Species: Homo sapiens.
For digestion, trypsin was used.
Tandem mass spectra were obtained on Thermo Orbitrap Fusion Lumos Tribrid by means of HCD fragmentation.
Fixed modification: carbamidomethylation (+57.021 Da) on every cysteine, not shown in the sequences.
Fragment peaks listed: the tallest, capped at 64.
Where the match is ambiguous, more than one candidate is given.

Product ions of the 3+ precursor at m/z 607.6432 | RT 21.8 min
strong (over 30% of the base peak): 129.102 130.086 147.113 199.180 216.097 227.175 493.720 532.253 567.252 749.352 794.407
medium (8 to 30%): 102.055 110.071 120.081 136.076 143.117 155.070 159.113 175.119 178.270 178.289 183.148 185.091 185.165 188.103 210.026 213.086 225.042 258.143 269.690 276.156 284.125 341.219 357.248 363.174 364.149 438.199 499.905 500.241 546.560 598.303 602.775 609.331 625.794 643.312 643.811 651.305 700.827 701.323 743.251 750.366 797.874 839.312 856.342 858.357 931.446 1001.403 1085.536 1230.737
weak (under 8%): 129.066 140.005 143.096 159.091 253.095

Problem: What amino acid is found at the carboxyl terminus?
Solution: Lysine (K).

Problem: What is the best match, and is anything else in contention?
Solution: LLPPDAEGPHGQFVSEK (0.99)

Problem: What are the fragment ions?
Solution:
imm E 102.06
imm H 110.07
imm F 120.08
y1-H2O 129.10
y1-NH3 130.09
y1 147.11
a2 199.18
b2 227.18
y2-H2O 258.14
y2 276.16
internal PDA 284.13
y14 3+ 499.91
y14 3+ 13C 500.24
y15 3+ 532.25
y5 609.33
y12 2+ 643.31
y12 2+ 13C 643.81
y13 2+ 700.83
y13 2+ 13C 701.32
y14 2+ 749.35
y7 794.41
y15 2+ 797.87
y10 1085.54